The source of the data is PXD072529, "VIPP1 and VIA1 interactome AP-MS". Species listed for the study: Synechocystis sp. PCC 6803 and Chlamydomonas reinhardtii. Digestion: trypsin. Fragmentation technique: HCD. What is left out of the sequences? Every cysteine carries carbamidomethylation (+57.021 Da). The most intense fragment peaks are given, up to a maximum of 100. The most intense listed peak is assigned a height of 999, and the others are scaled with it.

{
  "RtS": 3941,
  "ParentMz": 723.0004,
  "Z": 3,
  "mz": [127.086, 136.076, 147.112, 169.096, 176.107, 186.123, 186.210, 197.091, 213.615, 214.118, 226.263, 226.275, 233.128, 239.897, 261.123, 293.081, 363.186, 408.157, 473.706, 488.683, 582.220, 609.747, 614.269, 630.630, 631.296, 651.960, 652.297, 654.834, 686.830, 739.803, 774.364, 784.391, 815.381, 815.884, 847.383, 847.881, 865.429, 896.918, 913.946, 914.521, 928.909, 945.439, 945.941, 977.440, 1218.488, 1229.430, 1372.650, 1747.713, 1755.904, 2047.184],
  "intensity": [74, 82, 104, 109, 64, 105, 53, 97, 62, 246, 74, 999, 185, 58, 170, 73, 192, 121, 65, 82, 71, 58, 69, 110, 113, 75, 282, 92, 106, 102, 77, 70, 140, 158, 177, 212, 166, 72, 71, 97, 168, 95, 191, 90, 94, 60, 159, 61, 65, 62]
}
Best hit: VNPYM[Oxidation]SSPCHIELM[Oxidation]ISEK
Confidence: 90%
Modified residues: oxidation on M5 and oxidation on M14 | Precursor mass error: -0.1 ppm | Explained intensity: 47% | Backbone bonds with an ion: 7 of 17 | Source protein: Uncharacterized protein (CHLRE_13g568900v5, A8HS59) | Protein's organism: Chlamydomonas reinhardtii | Observed mass: 2165.979 Da | Residues the ladder does not order: V1-N2, M5-S7, P8-I11, E12-I15, S16-E17
Peak assignments: 136.076 Imm-Y; 147.112 y1; 186.123 a2; 197.091 b2-NH3; 214.118 b2; 363.186 y3; 408.157 int PYM[Oxidation]; 582.220 int PYM[Oxidation]SS; 651.960 y16(3+); 654.834 y11-CH4SO(2+); 686.830 y11(2+); 815.381 y14-CH4SO(2+); 815.884 y14-CH4SO(2+) iso1; 847.383 y14(2+); 847.881 y14(2+) iso1; 865.429 y7; 896.918 y15-CH4SO(2+); 914.521 y8-CH4SO; 928.909 y15(2+); 945.439 y16-CH4SO(2+); 945.941 y16-CH4SO(2+) iso1; 977.440 y16(2+); 1372.650 y11